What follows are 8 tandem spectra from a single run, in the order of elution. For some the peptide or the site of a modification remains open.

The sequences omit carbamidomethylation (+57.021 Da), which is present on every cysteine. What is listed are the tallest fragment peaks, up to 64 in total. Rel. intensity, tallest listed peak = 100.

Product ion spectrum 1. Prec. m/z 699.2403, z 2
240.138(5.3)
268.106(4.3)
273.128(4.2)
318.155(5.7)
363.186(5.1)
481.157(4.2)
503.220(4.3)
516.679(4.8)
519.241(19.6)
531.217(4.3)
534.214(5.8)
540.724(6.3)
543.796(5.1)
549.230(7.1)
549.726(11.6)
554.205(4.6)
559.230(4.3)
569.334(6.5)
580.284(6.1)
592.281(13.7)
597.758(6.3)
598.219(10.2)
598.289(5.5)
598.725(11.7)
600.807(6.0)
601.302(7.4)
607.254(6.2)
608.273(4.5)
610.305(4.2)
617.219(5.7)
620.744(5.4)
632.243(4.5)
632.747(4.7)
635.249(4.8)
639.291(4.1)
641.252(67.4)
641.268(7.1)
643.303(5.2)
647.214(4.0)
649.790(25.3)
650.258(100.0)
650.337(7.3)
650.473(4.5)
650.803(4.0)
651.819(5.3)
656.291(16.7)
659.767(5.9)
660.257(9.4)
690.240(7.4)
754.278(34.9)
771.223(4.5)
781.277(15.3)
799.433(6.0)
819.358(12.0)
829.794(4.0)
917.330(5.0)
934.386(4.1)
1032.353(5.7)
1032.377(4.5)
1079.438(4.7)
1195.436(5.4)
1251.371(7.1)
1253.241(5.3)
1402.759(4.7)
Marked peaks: 363.19 y3 +SEK | 617.22 y5 +SS[+79.9663] | 754.28 y6 +H | 917.33 y7 +Y | 1032.38 y8 +D | 516.68 y8++ | 1195.44 y9 +Y | 598.22 y9++ | 481.16 b4 | 781.28 b6 +YH | 1251.37 b10 | 519.24 y5-H3PO4 | 656.29 y6-H3PO4 | 819.36 y7-H3PO4 | 934.39 y8-H3PO4 | 549.23 y9-H3PO4++ | 647.21 y10-NH3++ | 650.26 prec-H3PO4++ | 690.24 prec-H2O++ | 598.73 y9++ isotope
Hits:
* SDYDYHSS[+79.9663]SEK: 0.60
* SDYDYHS[+79.9663]SSEK: 0.30
* SDYDYHSSS[+79.9663]EK: 0.05

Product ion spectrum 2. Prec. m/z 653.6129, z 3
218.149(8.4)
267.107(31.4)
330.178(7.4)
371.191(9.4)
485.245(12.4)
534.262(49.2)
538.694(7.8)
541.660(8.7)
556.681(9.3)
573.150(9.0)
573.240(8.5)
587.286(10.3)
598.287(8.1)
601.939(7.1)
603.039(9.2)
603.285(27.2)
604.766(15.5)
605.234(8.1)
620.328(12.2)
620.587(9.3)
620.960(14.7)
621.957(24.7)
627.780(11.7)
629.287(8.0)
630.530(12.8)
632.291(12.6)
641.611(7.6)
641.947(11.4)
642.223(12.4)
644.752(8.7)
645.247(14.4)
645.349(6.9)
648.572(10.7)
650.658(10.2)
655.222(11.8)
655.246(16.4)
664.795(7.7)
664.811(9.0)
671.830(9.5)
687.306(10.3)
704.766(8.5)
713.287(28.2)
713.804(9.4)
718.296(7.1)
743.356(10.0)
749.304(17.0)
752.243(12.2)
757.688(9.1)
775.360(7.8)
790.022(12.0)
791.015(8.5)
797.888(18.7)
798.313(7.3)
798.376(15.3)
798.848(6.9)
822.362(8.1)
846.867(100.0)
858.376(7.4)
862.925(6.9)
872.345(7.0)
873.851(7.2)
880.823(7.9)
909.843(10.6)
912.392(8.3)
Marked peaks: 218.15 y2 +AK | 713.29 y12++ | 846.87 y15++ +PVA | 267.11 b2 +HE | 534.26 b5 +PVA | 632.29 y6-H3PO4 | 704.77 y12-NH3++ | 797.89 y15-H3PO4++ | 798.31 b14-NH3++ | 822.36 b15-H3PO4++ | 620.96 prec-H3PO4+++
Hits:
* HEPVAPPEDKES[+79.9663]ESEAK: 0.40
* HEPVAPPEDKESES[+79.9663]EAK: 0.20

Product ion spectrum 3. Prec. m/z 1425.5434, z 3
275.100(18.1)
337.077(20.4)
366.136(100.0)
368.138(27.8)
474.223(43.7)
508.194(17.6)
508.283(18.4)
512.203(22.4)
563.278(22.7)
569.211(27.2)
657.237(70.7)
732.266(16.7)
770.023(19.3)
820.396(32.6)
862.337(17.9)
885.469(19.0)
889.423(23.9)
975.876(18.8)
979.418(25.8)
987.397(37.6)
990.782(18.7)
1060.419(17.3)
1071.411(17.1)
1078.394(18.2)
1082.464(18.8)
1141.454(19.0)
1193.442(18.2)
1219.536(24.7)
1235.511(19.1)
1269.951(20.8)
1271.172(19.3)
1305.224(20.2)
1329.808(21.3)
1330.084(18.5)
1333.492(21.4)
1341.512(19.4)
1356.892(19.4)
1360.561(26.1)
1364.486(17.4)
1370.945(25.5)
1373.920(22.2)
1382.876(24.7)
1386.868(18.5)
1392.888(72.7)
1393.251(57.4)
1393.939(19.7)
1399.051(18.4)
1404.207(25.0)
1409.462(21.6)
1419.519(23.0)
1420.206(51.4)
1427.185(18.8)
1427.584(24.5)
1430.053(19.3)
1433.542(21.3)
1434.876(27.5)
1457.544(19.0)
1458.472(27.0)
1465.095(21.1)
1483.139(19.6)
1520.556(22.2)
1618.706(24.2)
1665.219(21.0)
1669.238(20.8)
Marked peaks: 474.22 y4 | 820.40 b7 | 987.40 b8 +S[+79.9663] | 1141.45 b20++ | 1060.42 y10-H3PO4 | 889.42 b8-H3PO4 | 1341.51 b24-H2O++ | 1392.89 prec-H3PO4+++ | 1419.52 prec-H2O+++
Hits:
* YNTEGRVS[+79.9663]PS[+79.9663]PSQESLSSSKSDTDTGVCS[+79.9663]GTDEDPDDK: 0.20
* YNTEGRVS[+79.9663]PS[+79.9663]PSQESLSSSKSDTDTGVCSGT[+79.9663]DEDPDDK: 0.15

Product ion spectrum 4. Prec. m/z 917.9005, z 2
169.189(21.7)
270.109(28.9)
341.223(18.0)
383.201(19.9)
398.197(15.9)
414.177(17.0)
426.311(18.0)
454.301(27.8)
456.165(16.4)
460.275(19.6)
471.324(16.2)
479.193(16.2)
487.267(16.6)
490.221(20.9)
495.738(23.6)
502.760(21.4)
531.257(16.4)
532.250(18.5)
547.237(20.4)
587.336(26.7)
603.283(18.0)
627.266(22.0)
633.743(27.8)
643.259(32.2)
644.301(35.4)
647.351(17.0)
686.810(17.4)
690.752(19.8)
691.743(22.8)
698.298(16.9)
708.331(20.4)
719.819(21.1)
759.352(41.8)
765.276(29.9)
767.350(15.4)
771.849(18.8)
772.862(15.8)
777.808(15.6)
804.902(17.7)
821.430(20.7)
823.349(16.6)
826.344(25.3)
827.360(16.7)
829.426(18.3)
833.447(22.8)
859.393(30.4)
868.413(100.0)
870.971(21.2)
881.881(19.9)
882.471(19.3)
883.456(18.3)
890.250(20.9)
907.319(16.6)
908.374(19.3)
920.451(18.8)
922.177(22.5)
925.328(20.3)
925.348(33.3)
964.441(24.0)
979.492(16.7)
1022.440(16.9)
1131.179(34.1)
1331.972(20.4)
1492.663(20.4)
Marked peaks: 490.22 y4 | 547.24 y5 +G | 644.30 y6 +P | 925.35 y8 +S[+79.9663]N | 690.75 y12++ | 881.88 y16++ | 341.22 b4 | 454.30 b5 +I | 627.27 y6-NH3 | 827.36 y8-H3PO4 | 907.32 y8-H2O | 964.44 y9-H3PO4 | 698.30 y13-H3PO4++ | 868.41 prec-H3PO4++ | 456.17 int. CTGH
Hits:
* ALVGICTGHS[+79.9663]NPGEDAR via the M+1 peak: 0.40

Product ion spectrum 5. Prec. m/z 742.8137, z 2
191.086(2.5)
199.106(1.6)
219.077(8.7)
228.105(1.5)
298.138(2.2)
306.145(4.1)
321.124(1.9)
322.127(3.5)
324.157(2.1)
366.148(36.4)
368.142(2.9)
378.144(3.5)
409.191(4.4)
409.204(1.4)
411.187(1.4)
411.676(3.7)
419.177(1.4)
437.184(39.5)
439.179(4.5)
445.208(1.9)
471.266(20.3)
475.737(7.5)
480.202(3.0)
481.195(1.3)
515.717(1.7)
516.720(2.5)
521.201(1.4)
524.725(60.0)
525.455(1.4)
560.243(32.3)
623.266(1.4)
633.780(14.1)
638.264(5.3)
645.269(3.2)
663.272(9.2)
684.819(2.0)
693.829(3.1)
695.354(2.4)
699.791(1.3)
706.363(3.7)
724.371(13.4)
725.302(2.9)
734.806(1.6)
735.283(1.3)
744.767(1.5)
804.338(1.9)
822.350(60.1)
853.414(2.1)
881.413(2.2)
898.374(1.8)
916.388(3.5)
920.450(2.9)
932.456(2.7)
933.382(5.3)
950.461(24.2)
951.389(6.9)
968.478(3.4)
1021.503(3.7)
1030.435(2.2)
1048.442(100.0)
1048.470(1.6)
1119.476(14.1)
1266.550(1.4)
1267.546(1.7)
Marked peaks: 471.27 y5 | 638.26 y6 +S[+79.9663] | 725.30 y7 +S | 822.35 y8 +P | 411.68 y8++ | 951.39 y9 +E | 1048.44 y10 +P | 524.73 y10++ | 1119.48 y11 +A | 560.24 y11++ | 1266.55 y12 +F | 633.78 y12++ | 219.08 b2 +SM | 366.15 b3 +F | 437.18 b4 +A | 663.27 b6 +PE | 724.37 y8-H3PO4 | 804.34 y8-H2O | 853.41 y9-H3PO4 | 933.38 y9-H2O | 950.46 y10-H3PO4 | 1030.44 y10-H2O | 475.74 y10-H3PO4++ | 515.72 y10-H2O++ | 1021.50 y11-H3PO4 | 419.18 b4-H2O | 645.27 b6-H2O | 916.39 b9-H3PO4 | 191.09 a2 | 409.19 a4 | 693.83 prec-H3PO4++ | 298.14 int. APE | 306.15 int. PEP-H2O | 324.16 int. PEP | 411.19 int. PEPS | 445.21 int. FAPE | 1267.55 y12 isotope
Hits:
* SMFAPEPSS[+79.9663]PGAAR: 0.98
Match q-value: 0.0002

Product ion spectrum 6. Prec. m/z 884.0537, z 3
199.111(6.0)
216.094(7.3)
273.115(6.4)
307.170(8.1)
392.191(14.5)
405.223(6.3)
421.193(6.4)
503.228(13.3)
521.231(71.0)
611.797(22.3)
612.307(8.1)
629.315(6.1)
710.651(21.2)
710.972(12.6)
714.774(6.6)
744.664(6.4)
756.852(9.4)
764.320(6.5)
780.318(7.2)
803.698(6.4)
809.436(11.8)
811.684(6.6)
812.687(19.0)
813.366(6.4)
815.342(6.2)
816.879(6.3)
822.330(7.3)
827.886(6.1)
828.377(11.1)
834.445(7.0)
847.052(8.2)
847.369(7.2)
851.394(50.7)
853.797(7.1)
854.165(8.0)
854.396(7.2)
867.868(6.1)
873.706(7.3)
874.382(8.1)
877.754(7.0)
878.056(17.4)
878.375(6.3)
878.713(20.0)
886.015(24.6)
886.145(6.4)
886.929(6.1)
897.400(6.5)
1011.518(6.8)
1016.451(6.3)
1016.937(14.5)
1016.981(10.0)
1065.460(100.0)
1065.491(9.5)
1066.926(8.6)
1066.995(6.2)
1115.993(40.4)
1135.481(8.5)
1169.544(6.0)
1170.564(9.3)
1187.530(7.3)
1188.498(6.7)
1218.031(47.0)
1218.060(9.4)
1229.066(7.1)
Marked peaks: 307.17 y5++ | 809.44 y7 +PV | 405.22 y7++ | 611.80 y11++ | 816.88 y14++ +RSS[+79.9663] | 874.38 y15++ +D | 1016.94 y18++ +PGM | 1065.46 y19++ +P | 1115.99 y20++ +T | 1218.03 y22++ +GF | 216.09 b2 +SQ | 273.12 b3 +G | 521.23 b5 +FT | 714.77 b13++ | 1016.45 y19-H3PO4++ | 1067.00 y20-H3PO4++ | 503.23 b5-H2O | 851.39 prec-H3PO4+++ | 878.06 prec-H2O+++ | 878.38 prec-NH3+++
Hits:
* SQGFTPPGMDRSS[+79.9663]PDNSPVHGMLR: 0.65
* SQGFTPPGMDRS[+79.9663]SPDNSPVHGMLR: 0.20

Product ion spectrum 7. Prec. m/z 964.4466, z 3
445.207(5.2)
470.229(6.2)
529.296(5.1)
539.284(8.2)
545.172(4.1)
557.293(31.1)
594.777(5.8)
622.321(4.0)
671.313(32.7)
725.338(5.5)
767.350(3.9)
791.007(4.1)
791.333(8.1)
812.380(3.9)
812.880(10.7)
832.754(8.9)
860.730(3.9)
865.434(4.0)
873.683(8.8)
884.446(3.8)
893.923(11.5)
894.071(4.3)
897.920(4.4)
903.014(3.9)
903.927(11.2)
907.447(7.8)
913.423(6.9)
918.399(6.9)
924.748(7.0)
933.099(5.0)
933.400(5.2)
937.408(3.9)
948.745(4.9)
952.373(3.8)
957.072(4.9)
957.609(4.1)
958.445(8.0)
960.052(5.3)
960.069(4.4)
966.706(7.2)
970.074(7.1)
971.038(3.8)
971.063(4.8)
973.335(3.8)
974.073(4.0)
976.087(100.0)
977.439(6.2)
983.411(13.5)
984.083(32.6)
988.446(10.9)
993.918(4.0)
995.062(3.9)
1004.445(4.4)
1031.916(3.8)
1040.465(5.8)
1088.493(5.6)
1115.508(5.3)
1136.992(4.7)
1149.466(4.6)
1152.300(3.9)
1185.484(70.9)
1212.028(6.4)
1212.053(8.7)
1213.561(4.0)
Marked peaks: 557.29 y5 | 918.40 y8 +PS[+79.9663]P | 671.31 y13++ | 812.88 y15++ +PW | 1040.47 y19++ | 470.23 b5 | 725.34 b8 +PAS | 812.38 b9 +S | 913.42 b10 +T | 539.28 y5-H2O | 622.32 y13-H3PO4++ | 958.45 prec-H2O+++
Hits:
* TEAPAPASSTPQEPWPGPTAPS[+79.9663]PTSRPP: 0.35
* TEAPAPASSTPQEPWPGPTAPSPTS[+79.9663]RPP: 0.05

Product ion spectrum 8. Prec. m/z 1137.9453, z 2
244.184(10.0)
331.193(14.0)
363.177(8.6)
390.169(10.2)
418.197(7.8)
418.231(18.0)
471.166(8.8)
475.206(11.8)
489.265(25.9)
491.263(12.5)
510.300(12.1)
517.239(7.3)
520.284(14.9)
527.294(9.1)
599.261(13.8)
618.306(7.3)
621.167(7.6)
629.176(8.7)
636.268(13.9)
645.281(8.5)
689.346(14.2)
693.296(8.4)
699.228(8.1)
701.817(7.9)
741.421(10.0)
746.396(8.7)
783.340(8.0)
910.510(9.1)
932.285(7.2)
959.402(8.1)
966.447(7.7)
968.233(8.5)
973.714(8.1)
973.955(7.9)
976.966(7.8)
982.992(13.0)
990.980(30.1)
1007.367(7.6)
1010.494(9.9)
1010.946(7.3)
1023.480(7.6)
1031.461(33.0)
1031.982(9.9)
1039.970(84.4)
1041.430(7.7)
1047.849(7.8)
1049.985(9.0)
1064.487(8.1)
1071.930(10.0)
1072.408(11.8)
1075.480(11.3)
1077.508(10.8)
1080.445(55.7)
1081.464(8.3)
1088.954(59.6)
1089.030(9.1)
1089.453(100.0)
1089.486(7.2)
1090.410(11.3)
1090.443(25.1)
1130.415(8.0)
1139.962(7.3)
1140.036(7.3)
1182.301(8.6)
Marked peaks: 331.19 y3 +SPK | 418.23 y4 +S | 489.27 y5 +A | 618.31 y6 +E | 689.35 y7 +A | 1075.48 y11 | 621.17 b5 | 636.27 b6-H3PO4 | 693.30 b7-H3PO4 | 1007.37 b19-H2O++ | 1088.95 prec-H3PO4++ | 1089.45 prec-H3PO4++ isotope
Hits:
* S[+79.9663]S[+79.9663]KASLGS[+79.9663]LEGEAEAEASSPK: 0.50
* S[+79.9663]SKAS[+79.9663]LGS[+79.9663]LEGEAEAEASSPK: 0.35

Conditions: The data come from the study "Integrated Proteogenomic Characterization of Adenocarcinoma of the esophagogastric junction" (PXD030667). The sample was prepared from Homo sapiens. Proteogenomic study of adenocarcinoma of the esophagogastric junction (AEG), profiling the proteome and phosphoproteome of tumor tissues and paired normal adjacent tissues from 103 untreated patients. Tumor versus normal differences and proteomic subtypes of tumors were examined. For digestion, trypsin was used. Which instrument? autoflex.